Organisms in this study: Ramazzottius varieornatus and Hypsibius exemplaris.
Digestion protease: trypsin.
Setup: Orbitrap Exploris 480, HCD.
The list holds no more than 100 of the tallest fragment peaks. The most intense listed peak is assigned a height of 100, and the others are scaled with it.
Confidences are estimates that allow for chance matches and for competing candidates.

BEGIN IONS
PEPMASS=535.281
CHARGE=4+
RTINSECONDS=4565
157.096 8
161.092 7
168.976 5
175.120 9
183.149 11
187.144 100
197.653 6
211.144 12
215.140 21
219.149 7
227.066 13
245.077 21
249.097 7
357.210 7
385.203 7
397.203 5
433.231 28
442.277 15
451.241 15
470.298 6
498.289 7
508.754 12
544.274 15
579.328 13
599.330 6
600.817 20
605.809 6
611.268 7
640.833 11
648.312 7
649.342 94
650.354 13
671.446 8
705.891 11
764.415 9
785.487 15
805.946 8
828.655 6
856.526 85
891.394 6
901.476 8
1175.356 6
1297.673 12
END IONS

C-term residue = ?
R, that is, arginine.

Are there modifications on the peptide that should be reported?
No, nothing to report.

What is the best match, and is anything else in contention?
{"EDVPSSLLPLADHNAHGPLR": 0.99}

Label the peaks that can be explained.
175.120 y1 | 183.149 int. LP-CO | 211.144 int. LP | 227.066 b2-H2O | 245.077 b2 | 433.231 y12 3+ | 442.277 y4 | 451.241 y8 2+ | 498.289 int. PSSLL | 508.754 y9 2+ | 544.274 y10 2+ | 600.817 y11 2+ | 640.833 y12-NH3 2+ | 648.312 int. PLADHN | 649.342 y12 2+ | 705.891 y13 2+ | 764.415 y7 | 805.946 y15 2+ | 901.476 y8 | 1297.673 y12